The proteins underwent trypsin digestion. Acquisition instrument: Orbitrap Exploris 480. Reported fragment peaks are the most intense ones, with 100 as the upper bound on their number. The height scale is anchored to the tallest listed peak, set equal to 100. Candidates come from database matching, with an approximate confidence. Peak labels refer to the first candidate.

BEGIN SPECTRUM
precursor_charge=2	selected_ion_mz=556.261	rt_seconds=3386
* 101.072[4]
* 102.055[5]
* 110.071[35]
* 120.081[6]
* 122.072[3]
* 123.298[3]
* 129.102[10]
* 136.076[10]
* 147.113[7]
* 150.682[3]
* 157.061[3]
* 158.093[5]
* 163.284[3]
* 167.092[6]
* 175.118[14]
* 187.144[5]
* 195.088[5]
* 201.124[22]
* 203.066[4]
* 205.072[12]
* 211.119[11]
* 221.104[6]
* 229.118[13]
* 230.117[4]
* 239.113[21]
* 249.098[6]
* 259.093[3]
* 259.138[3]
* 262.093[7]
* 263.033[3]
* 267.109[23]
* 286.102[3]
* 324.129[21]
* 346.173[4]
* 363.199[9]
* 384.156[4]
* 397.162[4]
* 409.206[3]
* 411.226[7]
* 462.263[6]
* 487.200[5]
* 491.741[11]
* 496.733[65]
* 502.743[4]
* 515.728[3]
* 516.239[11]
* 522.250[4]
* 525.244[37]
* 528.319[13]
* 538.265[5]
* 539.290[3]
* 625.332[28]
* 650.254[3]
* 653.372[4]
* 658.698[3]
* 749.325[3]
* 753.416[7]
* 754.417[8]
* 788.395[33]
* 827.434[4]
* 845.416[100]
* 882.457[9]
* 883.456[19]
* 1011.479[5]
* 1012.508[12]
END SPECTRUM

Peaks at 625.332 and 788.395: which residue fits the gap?
Measured gap 163.063 versus residue mass 163.063: a match to tyrosine (Y).

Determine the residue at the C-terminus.
Arginine, R.

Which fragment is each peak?
ion	m/z
a(1)	102.055
immonium H	110.071
immonium Y	136.076
y(1)-NH3	158.093
HG-CO internal	167.092
y(1)	175.118
HG internal	195.088
a(2)	239.113
b(2)-H2O	249.098
y(2)-NH3	259.138
b(2)	267.109
b(3)	324.129
y(3)-NH3	346.173
y(3)	363.199
GYY internal	384.156
y(4)	462.263
y(8)²⁺	491.741
y(5)	625.332
b(5)	650.254
b(6)	749.325
y(6)	788.395
y(7)	845.416

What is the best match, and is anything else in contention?
[+27.9949]-THGYYVSTR (very likely)

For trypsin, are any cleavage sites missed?
There are none.

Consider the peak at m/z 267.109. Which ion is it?
That peak, m/z 267.109, is b(2): the first 2 residues (TH), charge 1+.

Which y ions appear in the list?
y1, y3, y4, y5, y6, y7 and y8.